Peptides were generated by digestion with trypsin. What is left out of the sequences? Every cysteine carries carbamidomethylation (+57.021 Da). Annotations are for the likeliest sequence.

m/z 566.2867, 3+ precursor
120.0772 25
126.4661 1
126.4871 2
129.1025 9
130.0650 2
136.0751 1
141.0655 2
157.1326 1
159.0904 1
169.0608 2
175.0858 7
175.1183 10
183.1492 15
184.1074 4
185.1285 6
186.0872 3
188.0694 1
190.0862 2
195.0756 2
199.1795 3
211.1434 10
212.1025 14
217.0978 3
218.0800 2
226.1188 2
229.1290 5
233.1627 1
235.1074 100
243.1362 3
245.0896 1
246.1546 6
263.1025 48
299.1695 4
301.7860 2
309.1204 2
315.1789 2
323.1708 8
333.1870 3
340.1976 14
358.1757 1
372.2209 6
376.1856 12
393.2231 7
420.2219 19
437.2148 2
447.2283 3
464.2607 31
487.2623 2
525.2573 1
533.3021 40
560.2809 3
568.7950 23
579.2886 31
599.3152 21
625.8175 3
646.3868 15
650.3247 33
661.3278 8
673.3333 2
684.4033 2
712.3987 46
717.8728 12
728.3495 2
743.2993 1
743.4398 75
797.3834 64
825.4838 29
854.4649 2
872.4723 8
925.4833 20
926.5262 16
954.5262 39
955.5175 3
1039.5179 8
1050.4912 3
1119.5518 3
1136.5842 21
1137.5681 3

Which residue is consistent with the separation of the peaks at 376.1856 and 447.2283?
With a residue mass of 71.0371, alanine (A) matches the gap of 71.0427.

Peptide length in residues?
A total of 15 residues.

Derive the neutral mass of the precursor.
M = (m/z − 1.00728) × 3 = 1695.838 Da.

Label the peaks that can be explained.
- 175.12: y1+
- 246.15: y2+
- 393.22: y3+
- 464.26: y4+
- 579.29: y5+
- 650.32: y6+
- 797.38: y7+
- 925.48: y8+
- 1039.52: y9+
- 1136.58: y10+
- 568.80: y10++
- 625.82: y11++
- 661.33: y12++
- 717.87: y13++
- 263.10: b2+
- 376.19: b3+
- 447.23: b4+
- 229.13: y2-NH3+
- 1119.55: y10-NH3+
- 245.09: b2-H2O+
- 358.18: b3-H2O+
- 235.11: a2+
- 560.28: precursor-H2O+++
- 157.13: internal-LA-CO
- 184.11: internal-NP-CO
- 185.13: internal-LA
- 186.09: internal-AN
- 212.10: internal-NP
- 299.17: internal-LAN
- 340.20: internal-PNK
- 487.26: internal-PNKF
- 673.33: internal-PNKFAD

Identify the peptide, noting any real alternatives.
DFLANPNKFADAFAR, confident, 99%
Further peaks fit a co-eluting peptide: LREAELLEPLLSSAR, 3+, precursor 566.32. Ions: y3+ 333.19, y4+ 420.22, y5+ 533.30, b5+ 599.32, y6+ 646.39, b6+ 712.40, y7+ 743.44, b7+ 825.48, b8+ 954.53